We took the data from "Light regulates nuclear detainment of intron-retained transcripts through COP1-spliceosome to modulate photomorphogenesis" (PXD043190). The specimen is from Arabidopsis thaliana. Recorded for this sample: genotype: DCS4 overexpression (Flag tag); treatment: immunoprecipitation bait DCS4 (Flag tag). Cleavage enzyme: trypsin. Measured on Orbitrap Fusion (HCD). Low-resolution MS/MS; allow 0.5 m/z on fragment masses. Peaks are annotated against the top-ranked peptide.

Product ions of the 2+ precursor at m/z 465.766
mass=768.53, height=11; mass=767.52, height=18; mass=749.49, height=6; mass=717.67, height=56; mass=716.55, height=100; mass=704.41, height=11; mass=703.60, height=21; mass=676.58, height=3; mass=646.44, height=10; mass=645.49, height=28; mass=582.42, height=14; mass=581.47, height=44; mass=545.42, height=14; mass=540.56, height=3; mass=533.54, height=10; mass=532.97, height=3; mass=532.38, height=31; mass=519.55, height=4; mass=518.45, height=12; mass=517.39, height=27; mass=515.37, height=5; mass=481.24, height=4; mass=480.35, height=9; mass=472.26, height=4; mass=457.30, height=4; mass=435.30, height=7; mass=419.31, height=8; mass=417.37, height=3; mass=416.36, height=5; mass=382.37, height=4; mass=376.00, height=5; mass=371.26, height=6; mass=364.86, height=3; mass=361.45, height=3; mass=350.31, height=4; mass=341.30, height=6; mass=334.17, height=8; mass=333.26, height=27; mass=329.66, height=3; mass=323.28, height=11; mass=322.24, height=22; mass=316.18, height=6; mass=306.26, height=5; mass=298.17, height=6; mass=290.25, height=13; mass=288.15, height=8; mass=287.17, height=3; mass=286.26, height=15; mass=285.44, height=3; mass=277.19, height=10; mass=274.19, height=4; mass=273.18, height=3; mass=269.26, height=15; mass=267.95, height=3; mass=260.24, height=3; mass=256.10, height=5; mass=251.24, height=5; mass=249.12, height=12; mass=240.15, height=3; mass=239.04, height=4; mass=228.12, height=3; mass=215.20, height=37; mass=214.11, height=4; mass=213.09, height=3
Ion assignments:
- 716.55: y_6
- 717.67: y_6 isotope
- 215.20: b_2
- 532.38: y_4
- 645.49: y_5
- 269.26: b_3-NH3
- 286.26: b_3
- 290.25: y_2
- 646.44: y_5 isotope
- 419.31: y_3
- 515.37: y_4-NH3
- 273.18: y_2-NH3
Best match: TLAILEDR - high, 95%
Theoretical neutral mass: 929.5182 Da | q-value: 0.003 | Neutral mass: 929.517 Da | Residues the ladder does not order: T1-L2, D7-R8